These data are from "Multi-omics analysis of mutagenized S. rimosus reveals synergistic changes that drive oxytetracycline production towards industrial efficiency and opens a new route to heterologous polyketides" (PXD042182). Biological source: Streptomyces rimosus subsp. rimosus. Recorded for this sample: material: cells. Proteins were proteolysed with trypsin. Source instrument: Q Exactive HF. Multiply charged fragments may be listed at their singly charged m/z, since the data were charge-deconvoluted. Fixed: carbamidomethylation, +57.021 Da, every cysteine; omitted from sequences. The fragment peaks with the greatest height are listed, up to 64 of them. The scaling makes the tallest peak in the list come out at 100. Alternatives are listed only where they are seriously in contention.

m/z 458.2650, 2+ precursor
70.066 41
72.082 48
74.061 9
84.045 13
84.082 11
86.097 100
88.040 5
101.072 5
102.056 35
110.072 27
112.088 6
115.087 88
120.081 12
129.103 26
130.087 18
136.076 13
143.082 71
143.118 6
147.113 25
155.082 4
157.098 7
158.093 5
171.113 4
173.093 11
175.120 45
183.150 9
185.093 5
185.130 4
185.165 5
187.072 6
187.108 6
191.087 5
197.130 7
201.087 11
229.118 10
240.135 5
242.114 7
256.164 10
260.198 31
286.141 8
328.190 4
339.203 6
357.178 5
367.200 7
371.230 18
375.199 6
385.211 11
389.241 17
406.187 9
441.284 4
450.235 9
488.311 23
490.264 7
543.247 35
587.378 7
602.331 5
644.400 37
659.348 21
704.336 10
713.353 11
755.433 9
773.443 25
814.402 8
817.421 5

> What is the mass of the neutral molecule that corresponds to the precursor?
914.515 Da. Working: subtract the proton mass 1.00728 from the m/z, then multiply by 2.

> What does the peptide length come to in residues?
9 residues.

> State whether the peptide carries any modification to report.
No, none.

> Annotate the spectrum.
y1 +K (147.11), y2 +L (260.20), y3 +E (389.24), y4 +V (488.31), y5 +V (587.38), y6 +G (644.40), y7 +E (773.44), b2 +AA (143.08), y1-18 (129.10), y1-17 (130.09), y3-18 (371.23), y7-18 (755.43), a2 (115.09), int(GV) (157.10), int(AE-28) (173.09), int(EG) (187.07), int(AE) (201.09), int(VE) (229.12), int(GVV) (256.16), int(EGV) (286.14), int(VVE) (328.19), int(AEGV) (357.18), int(EGVV) (385.21), V immonium (72.08), E-18 immonium (84.05), K-17 immonium (84.08), L/I immonium (86.10), E immonium (102.06)

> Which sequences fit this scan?
AAEGVVELK - 0.90

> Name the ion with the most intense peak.
The ion L/I immonium gives the peak at m/z 86.097; it corresponds to the immonium ion of leucine or isoleucine.

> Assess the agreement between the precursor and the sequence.
From the calculated m/z, 458.2609, an error of +8.9 ppm follows.

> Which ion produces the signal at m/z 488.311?
m/z 488.311 is identified as y4, representing the last 4 residues (VELK), charge 1+.

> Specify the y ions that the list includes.
y1, y2, y3, y4, y5, y6 and y7.